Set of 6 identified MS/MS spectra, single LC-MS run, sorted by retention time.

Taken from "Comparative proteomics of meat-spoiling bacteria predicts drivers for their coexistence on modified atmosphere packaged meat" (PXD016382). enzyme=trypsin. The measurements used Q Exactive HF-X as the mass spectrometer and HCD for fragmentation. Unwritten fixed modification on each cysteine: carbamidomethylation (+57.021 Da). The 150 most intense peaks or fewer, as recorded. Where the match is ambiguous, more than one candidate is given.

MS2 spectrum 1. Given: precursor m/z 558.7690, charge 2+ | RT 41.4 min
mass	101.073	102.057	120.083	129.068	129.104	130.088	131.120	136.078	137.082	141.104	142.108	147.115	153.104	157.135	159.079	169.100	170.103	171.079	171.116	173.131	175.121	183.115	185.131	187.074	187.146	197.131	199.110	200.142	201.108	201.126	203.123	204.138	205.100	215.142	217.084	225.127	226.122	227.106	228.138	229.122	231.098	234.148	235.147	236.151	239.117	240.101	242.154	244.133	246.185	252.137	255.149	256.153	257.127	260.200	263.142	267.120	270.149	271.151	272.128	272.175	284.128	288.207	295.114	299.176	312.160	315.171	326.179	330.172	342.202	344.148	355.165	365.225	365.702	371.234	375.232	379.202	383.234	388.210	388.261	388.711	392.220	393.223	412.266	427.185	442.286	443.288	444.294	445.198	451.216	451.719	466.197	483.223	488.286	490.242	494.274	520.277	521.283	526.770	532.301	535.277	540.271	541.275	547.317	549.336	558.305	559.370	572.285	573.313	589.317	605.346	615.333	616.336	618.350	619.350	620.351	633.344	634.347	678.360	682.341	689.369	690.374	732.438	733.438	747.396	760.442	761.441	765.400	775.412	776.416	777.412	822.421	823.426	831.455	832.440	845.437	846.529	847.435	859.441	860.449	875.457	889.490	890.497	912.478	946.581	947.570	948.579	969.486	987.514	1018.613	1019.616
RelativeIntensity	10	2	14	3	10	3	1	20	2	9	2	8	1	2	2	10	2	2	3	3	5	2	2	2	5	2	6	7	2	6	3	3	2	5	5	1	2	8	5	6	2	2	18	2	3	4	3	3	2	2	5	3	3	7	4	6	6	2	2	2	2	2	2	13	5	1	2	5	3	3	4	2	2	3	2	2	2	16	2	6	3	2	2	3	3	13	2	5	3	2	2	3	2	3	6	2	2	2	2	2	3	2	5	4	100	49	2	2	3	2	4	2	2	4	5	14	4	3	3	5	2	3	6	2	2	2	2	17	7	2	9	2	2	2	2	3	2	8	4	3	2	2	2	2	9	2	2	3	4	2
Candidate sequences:
1. M[Oxidation]FGGGYAELR: near certain, 99%
Calculated mass: 1115.5070 Da
Share of listed intensity explained: 13%
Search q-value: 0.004
Stretches of unproven order: A7-E8
Fragment ions: imm E at 102.06; imm F at 120.08; imm Y at 136.08; imm Y iso1 at 137.08; y1 at 175.12; a2 at 267.12; y2 at 288.21; b2 at 295.11; y5^2 at 326.18; y4 at 488.29; precursor-64^2 at 526.77; y5-18 at 633.34; y5-18 iso1 at 634.35; y7-18 at 747.40; y7 at 765.40; y8 at 822.42; y8 iso1 at 823.43; y9 at 969.49

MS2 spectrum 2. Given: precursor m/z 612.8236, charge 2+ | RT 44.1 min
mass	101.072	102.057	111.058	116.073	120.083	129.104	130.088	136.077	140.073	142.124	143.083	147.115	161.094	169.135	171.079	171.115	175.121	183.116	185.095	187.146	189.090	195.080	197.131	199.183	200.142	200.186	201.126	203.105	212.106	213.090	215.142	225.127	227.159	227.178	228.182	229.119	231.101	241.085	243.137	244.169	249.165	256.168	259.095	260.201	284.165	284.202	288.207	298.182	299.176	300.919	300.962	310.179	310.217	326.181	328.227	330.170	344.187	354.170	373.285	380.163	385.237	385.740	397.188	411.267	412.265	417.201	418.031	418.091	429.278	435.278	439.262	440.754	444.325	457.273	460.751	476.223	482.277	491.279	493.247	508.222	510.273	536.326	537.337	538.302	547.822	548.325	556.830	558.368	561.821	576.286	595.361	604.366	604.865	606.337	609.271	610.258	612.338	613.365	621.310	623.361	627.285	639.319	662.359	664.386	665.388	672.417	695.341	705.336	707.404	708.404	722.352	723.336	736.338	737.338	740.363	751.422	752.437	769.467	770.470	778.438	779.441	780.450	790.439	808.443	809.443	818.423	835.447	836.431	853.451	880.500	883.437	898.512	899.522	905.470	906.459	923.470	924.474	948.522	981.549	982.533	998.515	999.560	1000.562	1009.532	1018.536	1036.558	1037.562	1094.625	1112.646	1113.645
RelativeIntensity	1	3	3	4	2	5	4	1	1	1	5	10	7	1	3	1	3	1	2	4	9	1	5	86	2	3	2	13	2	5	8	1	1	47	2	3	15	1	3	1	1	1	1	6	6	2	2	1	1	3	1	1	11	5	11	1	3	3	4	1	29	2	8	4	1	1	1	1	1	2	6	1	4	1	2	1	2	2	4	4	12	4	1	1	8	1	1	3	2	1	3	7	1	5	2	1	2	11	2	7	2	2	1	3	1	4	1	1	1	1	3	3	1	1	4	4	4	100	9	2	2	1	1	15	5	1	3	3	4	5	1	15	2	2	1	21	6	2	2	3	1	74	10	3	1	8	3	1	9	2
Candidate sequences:
1. STLDGSQTFLR: very likely, 90%
Calculated mass: 1223.6146 Da
Share of listed intensity explained: 14%
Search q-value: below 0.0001
Stretches of unproven order: S1-T2
Fragment ions: imm Q at 101.07; imm F at 120.08; a2 at 161.09; b2-18 at 171.08; y1 at 175.12; b2 at 189.09; b3-18 at 284.17; y2 at 288.21; b4 at 417.20; y3 at 435.28; y9-17^2 at 510.27; y4 at 536.33; y5 at 664.39; y5 iso1 at 665.39; y6 at 751.42; y7-18 at 790.44; y7 at 808.44; y7 iso1 at 809.44; y8 at 923.47; y8 iso1 at 924.47; y9 at 1036.56; y9 iso1 at 1037.56
Likely also present: ILTEPNNALIK, charge 2, m/z 613.37; its peaks: y1 at 147.12; b2 at 227.18; y2 at 260.20; b3 at 328.23; y3 at 373.29; y4 at 444.33; b4 at 457.27; y5 at 558.37; y6 at 672.42; y7 at 769.47; b8 at 853.45; y8 at 898.51; y9 at 999.56; y10 at 1112.65

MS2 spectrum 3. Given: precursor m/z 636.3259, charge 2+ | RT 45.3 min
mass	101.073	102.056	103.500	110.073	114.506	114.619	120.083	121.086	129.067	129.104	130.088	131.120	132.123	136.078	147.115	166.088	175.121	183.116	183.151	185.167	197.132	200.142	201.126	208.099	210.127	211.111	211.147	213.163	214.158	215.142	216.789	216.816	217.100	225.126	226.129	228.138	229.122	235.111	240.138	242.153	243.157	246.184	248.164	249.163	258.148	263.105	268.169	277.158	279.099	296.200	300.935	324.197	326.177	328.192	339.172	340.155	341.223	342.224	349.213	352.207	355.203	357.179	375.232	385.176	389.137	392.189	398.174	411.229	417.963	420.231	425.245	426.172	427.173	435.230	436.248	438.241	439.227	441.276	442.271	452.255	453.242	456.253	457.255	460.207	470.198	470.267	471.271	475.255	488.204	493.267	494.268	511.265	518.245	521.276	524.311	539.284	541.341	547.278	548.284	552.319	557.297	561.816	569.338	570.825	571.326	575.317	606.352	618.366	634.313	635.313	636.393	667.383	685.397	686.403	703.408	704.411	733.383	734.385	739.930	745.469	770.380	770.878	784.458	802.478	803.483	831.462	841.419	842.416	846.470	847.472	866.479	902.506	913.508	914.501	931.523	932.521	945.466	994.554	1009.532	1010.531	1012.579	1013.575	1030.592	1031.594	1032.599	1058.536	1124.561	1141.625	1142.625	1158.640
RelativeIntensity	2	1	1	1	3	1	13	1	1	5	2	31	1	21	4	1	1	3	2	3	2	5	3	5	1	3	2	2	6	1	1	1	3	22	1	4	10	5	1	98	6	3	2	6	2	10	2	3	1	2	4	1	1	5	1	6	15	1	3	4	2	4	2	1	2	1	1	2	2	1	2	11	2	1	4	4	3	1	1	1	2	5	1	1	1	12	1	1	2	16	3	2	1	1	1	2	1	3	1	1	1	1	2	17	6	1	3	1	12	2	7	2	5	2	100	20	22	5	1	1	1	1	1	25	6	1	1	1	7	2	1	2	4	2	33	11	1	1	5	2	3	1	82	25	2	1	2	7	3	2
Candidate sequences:
1. FDYIVSGDEVK: very likely, 90%
Calculated mass: 1270.6081 Da
Share of listed intensity explained: 16%
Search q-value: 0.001
Stretches of unproven order: G7-D8
Fragment ions: imm E at 102.06; imm F at 120.08; imm F iso1 at 121.09; y1-18 at 129.10; y1-17 at 130.09; imm Y at 136.08; y1 at 147.12; a2 at 235.11; y2 at 246.18; b2 at 263.11; y3 at 375.23; a3 at 398.17; b3 at 426.17; b3 iso1 at 427.17; y5 at 547.28; y5 iso1 at 548.28; y6 at 634.31; y6 iso1 at 635.31; y7 at 733.38; y7 iso1 at 734.39; y8 at 846.47; y8 iso1 at 847.47; y9 at 1009.53; y9 iso1 at 1010.53; y10 at 1124.56
Likely also present: IQVEVPIGSTTK, charge 2, m/z 636.38; its peaks: b2 at 242.15; y2 at 248.16; b3 at 341.22; y3 at 349.21; y4 at 436.25; b4 at 470.27; y5 at 493.27; b5 at 569.34; y6 at 606.35; y7 at 703.41; y8 at 802.48; y9 at 931.52; y10 at 1030.59

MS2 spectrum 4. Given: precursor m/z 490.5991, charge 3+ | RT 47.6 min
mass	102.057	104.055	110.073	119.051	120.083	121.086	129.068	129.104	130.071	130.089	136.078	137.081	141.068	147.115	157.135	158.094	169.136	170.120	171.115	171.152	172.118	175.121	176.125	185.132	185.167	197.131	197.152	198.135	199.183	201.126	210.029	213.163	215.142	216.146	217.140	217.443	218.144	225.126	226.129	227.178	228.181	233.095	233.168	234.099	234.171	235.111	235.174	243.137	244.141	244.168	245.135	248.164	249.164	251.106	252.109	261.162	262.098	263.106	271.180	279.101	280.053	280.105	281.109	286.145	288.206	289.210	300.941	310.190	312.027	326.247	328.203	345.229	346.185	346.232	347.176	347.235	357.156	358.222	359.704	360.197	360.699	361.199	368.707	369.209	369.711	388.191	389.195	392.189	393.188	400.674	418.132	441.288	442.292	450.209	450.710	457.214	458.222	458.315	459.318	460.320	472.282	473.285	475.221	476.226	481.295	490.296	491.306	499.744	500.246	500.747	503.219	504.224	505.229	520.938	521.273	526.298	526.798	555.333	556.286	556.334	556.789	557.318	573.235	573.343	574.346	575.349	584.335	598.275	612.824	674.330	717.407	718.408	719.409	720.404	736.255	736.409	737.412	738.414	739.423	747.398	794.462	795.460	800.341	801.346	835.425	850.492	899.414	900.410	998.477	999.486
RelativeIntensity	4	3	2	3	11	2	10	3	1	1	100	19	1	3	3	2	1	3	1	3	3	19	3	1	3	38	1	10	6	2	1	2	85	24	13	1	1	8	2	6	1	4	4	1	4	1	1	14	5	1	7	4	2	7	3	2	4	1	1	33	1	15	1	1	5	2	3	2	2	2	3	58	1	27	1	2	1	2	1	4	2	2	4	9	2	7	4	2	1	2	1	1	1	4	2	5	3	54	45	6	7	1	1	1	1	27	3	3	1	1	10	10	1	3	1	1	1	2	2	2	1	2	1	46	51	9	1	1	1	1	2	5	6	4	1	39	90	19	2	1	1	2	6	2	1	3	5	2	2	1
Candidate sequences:
1. MLILVVSDNHGDR with an M+1 precursor: very likely, 90%
Calculated mass: 1467.7504 Da
Share of listed intensity explained: 8%
Stretches of unproven order: M1-L2, N9-H10, G11-D12
Fragment ions: imm M at 104.06; imm H at 110.07; y1-17 at 158.09; y1 at 175.12; y1 iso1 at 176.13; a2 at 217.14; a2 iso1 at 218.14; b2 at 245.14; y3 at 347.18; y6^2 at 357.16; b3 at 358.22; y7^2 at 400.67; y8^2 at 450.21; y8^2 iso1 at 450.71; y9^2 at 499.74; y9^2 iso1 at 500.25; y9^2 iso2 at 500.75; y10^2 at 556.29; y10^2 iso1 at 556.79; y5 at 598.28; y11^2 at 612.82; y7 at 800.34; y7 iso1 at 801.35; y8 at 899.41; y8 iso1 at 900.41; y9 at 998.48; y9 iso1 at 999.49

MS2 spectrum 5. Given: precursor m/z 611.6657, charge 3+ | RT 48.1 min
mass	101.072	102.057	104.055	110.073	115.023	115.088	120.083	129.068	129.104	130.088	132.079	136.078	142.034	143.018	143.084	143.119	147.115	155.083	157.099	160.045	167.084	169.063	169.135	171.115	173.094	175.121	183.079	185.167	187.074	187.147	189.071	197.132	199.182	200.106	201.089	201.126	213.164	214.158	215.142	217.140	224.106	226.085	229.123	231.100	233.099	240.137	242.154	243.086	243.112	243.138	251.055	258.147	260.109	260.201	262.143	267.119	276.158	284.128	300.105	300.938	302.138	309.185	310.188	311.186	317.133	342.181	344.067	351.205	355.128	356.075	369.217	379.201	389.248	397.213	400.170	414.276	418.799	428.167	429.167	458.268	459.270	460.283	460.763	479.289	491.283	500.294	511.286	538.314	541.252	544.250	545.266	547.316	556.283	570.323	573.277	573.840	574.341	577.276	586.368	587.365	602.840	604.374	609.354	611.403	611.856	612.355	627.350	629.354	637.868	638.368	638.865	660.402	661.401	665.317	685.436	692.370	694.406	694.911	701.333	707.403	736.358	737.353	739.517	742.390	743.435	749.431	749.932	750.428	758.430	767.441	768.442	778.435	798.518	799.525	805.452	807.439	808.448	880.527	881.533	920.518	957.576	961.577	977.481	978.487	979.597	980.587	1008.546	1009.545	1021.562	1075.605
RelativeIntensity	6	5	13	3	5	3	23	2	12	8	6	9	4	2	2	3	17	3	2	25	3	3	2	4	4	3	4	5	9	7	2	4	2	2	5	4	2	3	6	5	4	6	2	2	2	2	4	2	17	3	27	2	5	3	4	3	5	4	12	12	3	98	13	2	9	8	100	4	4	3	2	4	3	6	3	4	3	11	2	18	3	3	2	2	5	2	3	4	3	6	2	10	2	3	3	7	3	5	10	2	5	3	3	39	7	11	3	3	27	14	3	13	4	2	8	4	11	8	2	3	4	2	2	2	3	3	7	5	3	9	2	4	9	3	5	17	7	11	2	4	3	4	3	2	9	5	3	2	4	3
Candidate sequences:
1. EGMQLGAANYLVKPVDK: near certain, 99%
Calculated mass: 1831.9502 Da
Share of listed intensity explained: 27%
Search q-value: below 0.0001
Stretches of unproven order: E1-G2, P14-V15
Fragment ions: imm Q at 101.07; a1 at 102.06; imm M at 104.06; y1-18 at 129.10; y1-17 at 130.09; imm Y at 136.08; y1 at 147.12; b2-18 at 169.06; b2 at 187.07; internal GAA at 200.11; internal LGA at 242.15; y2 at 262.14; b3-18 at 300.11; internal GMQ at 317.13; b4-18 at 428.17; b4-18 iso1 at 429.17; y4 at 458.27; y4 iso1 at 459.27; y9^2 at 538.31; b5-18 at 541.25; y10^2 at 573.84; y10^2 iso1 at 574.34; y5 at 586.37; y11^2 at 609.35; y12-17^2 at 629.35; y12^2 at 637.87; y12^2 iso1 at 638.37; y12^2 iso2 at 638.87; y6 at 685.44; y13^2 at 694.41; y13^2 iso1 at 694.91; y14-18^2 at 749.43; y14-17^2 at 749.93; y14-17^2 iso1 at 750.43; y14^2 at 758.43; y7 at 798.52; y7 iso1 at 799.53; y8 at 961.58

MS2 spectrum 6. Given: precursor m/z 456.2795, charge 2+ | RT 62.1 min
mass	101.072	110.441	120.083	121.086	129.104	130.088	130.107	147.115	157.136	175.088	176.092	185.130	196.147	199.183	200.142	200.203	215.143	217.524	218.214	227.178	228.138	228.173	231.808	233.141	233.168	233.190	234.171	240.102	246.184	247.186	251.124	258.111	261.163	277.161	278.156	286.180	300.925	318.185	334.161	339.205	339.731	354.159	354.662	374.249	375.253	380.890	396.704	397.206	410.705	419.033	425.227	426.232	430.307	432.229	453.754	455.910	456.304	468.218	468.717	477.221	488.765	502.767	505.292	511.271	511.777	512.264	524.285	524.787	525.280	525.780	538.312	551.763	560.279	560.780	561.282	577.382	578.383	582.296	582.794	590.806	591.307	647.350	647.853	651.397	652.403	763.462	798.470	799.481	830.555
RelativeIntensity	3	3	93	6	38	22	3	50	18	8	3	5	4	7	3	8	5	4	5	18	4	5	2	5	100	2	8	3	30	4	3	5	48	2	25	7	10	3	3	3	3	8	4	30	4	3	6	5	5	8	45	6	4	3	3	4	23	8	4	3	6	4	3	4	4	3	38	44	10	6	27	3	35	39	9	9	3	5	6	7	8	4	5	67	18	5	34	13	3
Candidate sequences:
1. LFLIFMK: near certain, 99%
Calculated mass: 910.5350 Da
Share of listed intensity explained: 55%
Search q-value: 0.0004
Stretches of unproven order: none
Fragment ions: imm F at 120.08; imm F iso1 at 121.09; y1-18 at 129.10; y1-17 at 130.09; y1-18 iso1 at 130.11; y1 at 147.12; internal LI-28 at 199.18; internal LI at 227.18; a2 at 233.17; a2 iso1 at 234.17; b2 at 261.16; y2 at 278.16; b3 at 374.25; b3 iso1 at 375.25; y3 at 425.23; y3 iso1 at 426.23; internal LIFM at 505.29; y4 at 538.31; y5 at 651.40; y5 iso1 at 652.40; y6 at 798.47